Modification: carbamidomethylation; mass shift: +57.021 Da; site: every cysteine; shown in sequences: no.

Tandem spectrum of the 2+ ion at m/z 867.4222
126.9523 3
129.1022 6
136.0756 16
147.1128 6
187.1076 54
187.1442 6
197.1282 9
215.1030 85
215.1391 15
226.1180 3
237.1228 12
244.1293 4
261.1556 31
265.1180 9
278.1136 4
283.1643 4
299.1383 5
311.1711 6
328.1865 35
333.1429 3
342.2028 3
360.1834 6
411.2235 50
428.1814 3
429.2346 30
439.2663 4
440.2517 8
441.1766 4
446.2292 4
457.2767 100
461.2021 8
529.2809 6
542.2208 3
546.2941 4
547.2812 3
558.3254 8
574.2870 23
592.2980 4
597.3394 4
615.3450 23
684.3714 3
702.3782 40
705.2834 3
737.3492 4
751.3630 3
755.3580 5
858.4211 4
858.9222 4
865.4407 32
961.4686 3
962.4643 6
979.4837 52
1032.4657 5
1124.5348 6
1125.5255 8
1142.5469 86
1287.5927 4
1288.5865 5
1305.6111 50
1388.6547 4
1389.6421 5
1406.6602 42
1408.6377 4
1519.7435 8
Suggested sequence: DVLTYYNYSGTPVNK
Estimated confidence: 99%
Modifications: none | Chemical formula: C79H116N18O26 | Calculated mass: 1732.8308 Da | Explained intensity: 94% | Cleavages seen: 12 of 14 | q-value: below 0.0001 | Observed mass: 1732.830 Da | Residues whose order the peaks leave open: D1-V2, P12-V13
Marked peaks:
  457.2767 y4
  1142.5469 y10
  215.1030 b2
  187.1076 a2
  979.4837 y9
  1305.6111 y11
  411.2235 b4-H2O
  1406.6602 y12
  702.3782 y7
  328.1865 b3
  865.4407 y8
  261.1556 y2
  429.2346 b4
  574.2870 b5-H2O
  615.3450 y6
  136.0756 imm Y
  215.1391 internal LT
  237.1228 internal TY-CO
  197.1282 internal PV
  265.1180 internal TY
  1519.7435 y13
  558.3254 y5
  440.2517 y4-NH3
  1125.5255 y10-NH3
  311.1711 internal PVN
  147.1128 y1
  962.4643 y9-NH3
  187.1442 internal LT-CO
  1124.5348 y10-H2O
  129.1022 y1-H2O
  1389.6421 y12-NH3
  755.3580 b6
  1032.4657 b8
  1288.5865 y11-NH3
  439.2663 y4-H2O
  1287.5927 y11-H2O
  441.1766 internal YYN
  597.3394 y6-H2O
  858.9222 precursor-H2O^2+i
  592.2980 b5
  1388.6547 y12-H2O
  278.1136 internal YN
  244.1293 y2-NH3
  737.3492 b6-H2O
  858.4211 precursor-H2O^2
  684.3714 y7-H2O
  751.3630 y13-H2O^2
  542.2208 internal TYYN
  961.4686 y9-H2O
  428.1814 internal TYY

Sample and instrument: Protease used: trypsin. Which instrument and fragmentation? Orbitrap Exploris 480 and HCD.